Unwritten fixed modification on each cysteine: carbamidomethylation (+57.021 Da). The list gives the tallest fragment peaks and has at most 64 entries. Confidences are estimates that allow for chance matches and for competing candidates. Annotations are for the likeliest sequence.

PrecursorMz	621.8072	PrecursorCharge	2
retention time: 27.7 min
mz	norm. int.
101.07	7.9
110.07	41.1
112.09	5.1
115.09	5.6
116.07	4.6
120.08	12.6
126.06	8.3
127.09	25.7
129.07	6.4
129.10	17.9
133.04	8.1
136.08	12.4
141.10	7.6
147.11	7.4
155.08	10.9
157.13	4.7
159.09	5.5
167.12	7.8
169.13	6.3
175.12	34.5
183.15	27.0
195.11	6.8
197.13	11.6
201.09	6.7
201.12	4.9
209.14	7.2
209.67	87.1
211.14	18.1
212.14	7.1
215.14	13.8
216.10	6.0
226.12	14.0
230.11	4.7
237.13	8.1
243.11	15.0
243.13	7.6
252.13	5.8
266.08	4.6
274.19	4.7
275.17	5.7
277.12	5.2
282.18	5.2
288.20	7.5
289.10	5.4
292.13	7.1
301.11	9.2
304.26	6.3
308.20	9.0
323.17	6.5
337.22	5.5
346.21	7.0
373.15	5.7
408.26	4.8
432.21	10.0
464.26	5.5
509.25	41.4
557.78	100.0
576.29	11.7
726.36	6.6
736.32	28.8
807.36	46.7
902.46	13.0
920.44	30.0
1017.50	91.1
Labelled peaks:
175.12: y1
288.20: y2
576.29: y4
736.32: y5
807.36: y6
920.44: y7
1017.50: y8
509.25: y8^2
557.78: y9^2
129.07: b2
226.12: b3
323.17: b4
101.07: a2
127.09: int(GP-CO)
155.08: int(GP)
167.12: int(PP-CO)
183.15: int(PL-CO)
195.11: int(PP)
211.14: int(PL)
252.13: int(GPP)
282.18: int(PLA)
289.10: int(CQ)
308.20: int(PPL)
112.09: immonium R-NH3
133.04: immonium C(cam)
Best match: AGPPLACCQIR, probability 0.99
PTMs: only the fixed ones
Elemental formula: C51H87N17O15S2
Explained intensity: 57%

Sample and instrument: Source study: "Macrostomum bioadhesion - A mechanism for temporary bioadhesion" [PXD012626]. Derived from Macrostomum lignano. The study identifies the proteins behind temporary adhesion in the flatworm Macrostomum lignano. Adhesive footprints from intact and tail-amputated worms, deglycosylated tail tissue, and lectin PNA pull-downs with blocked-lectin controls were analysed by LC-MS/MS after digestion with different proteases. Sample details: strain: DV1. Peptides were produced with trypsin as the protease. Note that the data were acquired on Q Exactive with HCD fragmentation.